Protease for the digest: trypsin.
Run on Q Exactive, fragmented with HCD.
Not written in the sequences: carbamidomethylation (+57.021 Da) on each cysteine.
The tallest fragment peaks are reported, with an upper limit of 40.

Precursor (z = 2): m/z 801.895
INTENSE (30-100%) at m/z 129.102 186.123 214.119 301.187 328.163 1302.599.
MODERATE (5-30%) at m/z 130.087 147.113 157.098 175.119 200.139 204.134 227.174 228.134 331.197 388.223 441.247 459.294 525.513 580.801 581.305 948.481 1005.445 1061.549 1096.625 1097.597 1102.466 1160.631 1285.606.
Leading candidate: RGINGSEGDGAEIAEK
Match probability: 30%
Precursor neutral mass: 1601.775 Da
Peak identities: 129.102 y1-H2O, 147.113 y1, 130.087 y1-NH3